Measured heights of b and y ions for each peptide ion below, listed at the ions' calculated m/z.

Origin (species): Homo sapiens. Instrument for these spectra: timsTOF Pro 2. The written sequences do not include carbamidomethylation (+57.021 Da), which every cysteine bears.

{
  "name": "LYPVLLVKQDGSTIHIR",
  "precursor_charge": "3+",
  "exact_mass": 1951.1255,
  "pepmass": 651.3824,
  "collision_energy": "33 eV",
  "data": {"425.262": [21, "y3"], "538.346": [17, "y4"], "577.817": [59, "y10²⁺"], "683.894": [97, "y12²⁺"], "740.436": [21, "y13²⁺"], "783.447": [62, "y7"], "838.496": [100, "y15²⁺"], "898.474": [74, "y8"], "1026.533": [52, "y9"], "1154.628": [36, "y10"]}
}

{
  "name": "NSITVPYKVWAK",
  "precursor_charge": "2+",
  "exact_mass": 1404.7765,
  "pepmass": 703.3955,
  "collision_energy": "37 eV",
  "data": {"315.166": [12, "b3"], "404.229": [17, "y3"], "416.214": [6, "b4"], "503.298": [16, "y4"], "515.282": [12, "b5"], "631.393": [18, "y5"], "891.509": [100, "y7"], "990.577": [11, "y8"], "1002.562": [18, "b9"], "1091.625": [5, "y9"], "1204.709": [5, "y10"]}
}

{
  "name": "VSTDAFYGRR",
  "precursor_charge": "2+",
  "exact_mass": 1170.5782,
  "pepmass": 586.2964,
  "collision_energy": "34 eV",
  "data": {"403.182": [36, "b4"], "551.305": [100, "y4"], "769.410": [19, "y6"], "884.437": [16, "y7"], "985.485": [31, "y8"], "1072.517": [64, "y9"]}
}

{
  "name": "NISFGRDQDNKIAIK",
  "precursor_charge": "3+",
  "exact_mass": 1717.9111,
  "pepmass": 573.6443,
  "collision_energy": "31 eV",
  "data": {"315.166": [39, "b3"], "331.234": [29, "y3"], "444.318": [9, "y4"], "517.239": [74, "b9²⁺"], "572.413": [20, "y5"], "629.349": [40, "y11²⁺"], "686.456": [20, "y6"], "702.883": [71, "y12²⁺"], "746.399": [100, "y13²⁺"], "786.910": [8, "b14²⁺"], "802.941": [10, "y14²⁺"], "1147.513": [8, "b10"]}
}

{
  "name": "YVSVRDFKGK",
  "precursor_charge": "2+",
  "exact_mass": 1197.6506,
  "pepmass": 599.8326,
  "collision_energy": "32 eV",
  "data": {"204.134": [89, "y2"], "479.298": [74, "y4"], "594.325": [33, "y5"], "605.341": [51, "b5"], "720.367": [34, "b6"], "750.426": [30, "y6"], "849.494": [13, "y7"], "867.436": [66, "b7"], "936.526": [100, "y8"], "995.531": [30, "b8"], "1035.595": [14, "y9"], "1052.552": [16, "b9"]}
}

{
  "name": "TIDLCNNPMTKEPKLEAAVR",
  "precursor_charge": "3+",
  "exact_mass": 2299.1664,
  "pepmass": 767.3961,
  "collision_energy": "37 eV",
  "data": {"330.166": [90, "b3"], "416.262": [58, "y4"], "442.272": [77, "y8²⁺"], "443.250": [33, "b4"], "545.304": [54, "y5"], "570.840": [40, "y10²⁺"], "603.281": [70, "b5"], "621.364": [30, "y11²⁺"], "658.388": [13, "y6"], "686.884": [29, "y12²⁺"], "709.326": [52, "b12²⁺"], "735.411": [31, "y13²⁺"], "792.432": [50, "y14²⁺"], "831.367": [94, "b7"], "883.536": [39, "y8"], "929.469": [65, "y16²⁺"], "1012.579": [25, "y9"], "1043.525": [100, "y18²⁺"], "1140.674": [13, "y10"], "1417.645": [32, "b12"], "1469.814": [12, "y13"]}
}

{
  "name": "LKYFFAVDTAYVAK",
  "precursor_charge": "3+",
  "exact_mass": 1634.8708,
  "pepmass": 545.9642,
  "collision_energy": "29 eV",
  "data": {"218.150": [38, "y2"], "405.250": [100, "b3"], "480.282": [75, "y4"], "551.319": [19, "y5"], "552.318": [46, "b4"], "652.366": [92, "y6"], "767.393": [38, "y7"], "770.424": [42, "b6"], "866.462": [90, "y8"]}
}

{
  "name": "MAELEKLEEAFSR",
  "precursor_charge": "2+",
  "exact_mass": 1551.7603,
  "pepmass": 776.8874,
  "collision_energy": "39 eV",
  "data": {"332.127": [55, "b3"], "409.219": [10, "y3"], "445.212": [42, "b4"], "480.257": [100, "y4"], "574.254": [29, "b5"], "609.299": [10, "y5"], "702.349": [10, "b6"], "738.342": [63, "y6"], "815.433": [27, "b7"], "851.426": [56, "y7"], "944.476": [12, "b8"], "979.521": [48, "y8"], "1073.518": [12, "b9"], "1108.563": [58, "y9"], "1144.555": [38, "b10"], "1221.647": [11, "y10"], "1350.690": [11, "y11"], "1421.727": [37, "y12"]}
}

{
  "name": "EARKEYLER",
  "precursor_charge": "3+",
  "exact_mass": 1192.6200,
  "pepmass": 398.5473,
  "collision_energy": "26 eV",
  "data": {"304.162": [82, "y2"], "357.188": [18, "b3"], "389.198": [19, "b6²⁺"], "417.246": [100, "y3"], "419.227": [34, "y6²⁺"], "485.283": [10, "b4"], "497.277": [47, "y7²⁺"], "532.796": [64, "y8²⁺"], "580.309": [22, "y4"]}
}

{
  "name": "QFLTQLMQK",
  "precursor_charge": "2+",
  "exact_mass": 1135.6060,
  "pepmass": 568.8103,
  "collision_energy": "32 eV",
  "data": {"275.171": [34, "y2"], "276.134": [49, "b2"], "389.218": [38, "b3"], "406.212": [88, "y3"], "490.266": [38, "b4"], "519.296": [86, "y4"], "618.325": [65, "b5"], "647.354": [32, "y5"], "748.402": [100, "y6"], "861.486": [54, "y7"], "862.449": [69, "b7"], "1008.555": [98, "y8"]}
}

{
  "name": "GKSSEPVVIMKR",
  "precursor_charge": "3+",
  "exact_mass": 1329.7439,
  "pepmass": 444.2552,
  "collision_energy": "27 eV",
  "data": {"293.645": [15, "b6²⁺"], "303.214": [60, "y2"], "421.768": [73, "y7²⁺"], "434.254": [27, "y3"], "489.230": [50, "b5"], "547.338": [100, "y4"], "586.283": [26, "b6"], "646.407": [70, "y5"], "685.352": [33, "b7"], "745.475": [91, "y6"], "842.528": [13, "y7"], "971.571": [88, "y8"]}
}

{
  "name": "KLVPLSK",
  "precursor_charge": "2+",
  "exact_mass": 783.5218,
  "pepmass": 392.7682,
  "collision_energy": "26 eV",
  "data": {"234.145": [34, "y2"], "341.255": [44, "b3"], "347.229": [32, "y3"], "438.307": [19, "b4"], "444.282": [100, "y4"], "543.350": [32, "y5"], "551.392": [26, "b5"], "638.424": [51, "b6"], "656.434": [15, "y6"]}
}

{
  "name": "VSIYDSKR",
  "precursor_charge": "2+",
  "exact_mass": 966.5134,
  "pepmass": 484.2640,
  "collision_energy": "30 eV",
  "data": {"300.192": [18, "b3"], "390.246": [29, "y3"], "463.255": [8, "b4"], "505.273": [40, "y4"], "668.336": [100, "y5"], "781.420": [15, "y6"], "868.452": [34, "y7"]}
}

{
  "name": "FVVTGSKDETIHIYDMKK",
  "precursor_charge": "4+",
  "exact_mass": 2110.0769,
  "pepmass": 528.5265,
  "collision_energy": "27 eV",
  "data": {"247.144": [36, "b2"], "406.248": [100, "y3"], "467.744": [82, "y7²⁺"], "521.275": [18, "y4"], "589.309": [76, "b11²⁺"], "684.339": [73, "y5"], "797.423": [44, "y6"], "832.919": [76, "y14²⁺"], "934.482": [42, "y7"], "1047.566": [64, "y8"], "1177.610": [18, "b11"], "1392.683": [73, "y11"]}
}